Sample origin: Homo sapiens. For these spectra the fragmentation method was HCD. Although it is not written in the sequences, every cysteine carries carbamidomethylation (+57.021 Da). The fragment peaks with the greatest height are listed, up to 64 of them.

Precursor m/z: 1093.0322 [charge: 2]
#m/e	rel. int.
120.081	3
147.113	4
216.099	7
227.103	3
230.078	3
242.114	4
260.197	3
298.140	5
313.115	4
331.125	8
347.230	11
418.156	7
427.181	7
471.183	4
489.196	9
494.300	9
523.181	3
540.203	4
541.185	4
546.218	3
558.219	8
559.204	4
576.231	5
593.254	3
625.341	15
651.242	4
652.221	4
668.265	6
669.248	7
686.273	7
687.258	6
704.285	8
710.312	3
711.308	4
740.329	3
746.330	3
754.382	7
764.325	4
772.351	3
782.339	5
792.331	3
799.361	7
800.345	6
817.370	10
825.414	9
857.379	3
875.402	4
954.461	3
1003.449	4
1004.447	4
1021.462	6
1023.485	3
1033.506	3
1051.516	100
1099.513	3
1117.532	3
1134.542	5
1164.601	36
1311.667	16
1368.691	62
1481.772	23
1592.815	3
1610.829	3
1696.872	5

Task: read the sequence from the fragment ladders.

The neutral mass is 2184.050 Da for the 2+ precursor at m/z 1093.0322.

The y ions, taken from the C-terminus, build up from water plus a proton (19.018):
y1 147.113: +128.095 = K
y2 260.197: +113.084 = L/I
y3 347.230: +87.033 = S
y4 494.300: +147.070 = F
y5 625.341: +131.041 = M
y6 754.382: +129.041 = E
y7 825.414: +71.032 = A
y8 954.461: +129.047 = E
y9 1051.516: +97.055 = P
y10 1164.601: +113.085 = L/I
y11 1311.667: +147.066 = F
y12 1368.691: +57.024 = G
y13 1481.772: +113.081 = L/I
y15 1696.872: +215.100 = a gap that could be N + T, or Q + S
What remains between the final y ion and the whole peptide (MH+)? 488.19 = a gap, not read here

b ions, from the N-terminus, starting at a proton (1.007):
b? 489.196: +488.189 = a gap, not read here
b? 576.231: +87.035 = S
b? 704.285: +128.054 = Q
b? 817.370: +113.085 = L/I
b? 1021.462: +204.092 = a gap that could be F + G
b? 1134.542: +113.080 = L/I

From these steps alone: [488.189]SQLGFLPEAEMFSLK. L = Leu or Ile.

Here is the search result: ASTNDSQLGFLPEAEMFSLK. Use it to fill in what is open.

Gap 488.189 -> ASTND (488.187)
The whole peptide comes to 2184.041 Da, against 2184.050 measured.

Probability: 0.99
Interpreted peaks:
immonium F	120.081
y(1)+	147.113
internal TN	216.099
internal PE	227.103
internal ND	230.078
b(3)-H2O+	242.114
y(2)+	260.197
internal PEA	298.140
internal TND-H2O	313.115
internal TND	331.125
y(3)+	347.230
internal STND	418.156
internal PEAE	427.181
b(5)-H2O+	471.183
b(5)+	489.196
y(4)+	494.300
b(6)-H2O+	558.219
b(6)-NH3+	559.204
b(6)+	576.231
y(5)+	625.341
b(7)-H2O+	686.273
b(7)-NH3+	687.258
b(7)+	704.285
y(6)+	754.382
b(8)-H2O+	799.361
b(8)-NH3+	800.345
b(8)+	817.370
y(7)+	825.414
y(8)+	954.461
b(10)-H2O+	1003.449
b(10)-H2O+ M+1	1004.447
b(10)+	1021.462
y(9)-H2O+	1033.506
y(9)+	1051.516
b(11)+	1134.542
y(10)+	1164.601
y(11)+	1311.667
y(12)+	1368.691
y(13)+	1481.772
y(14)-NH3+	1592.815
y(15)+	1696.872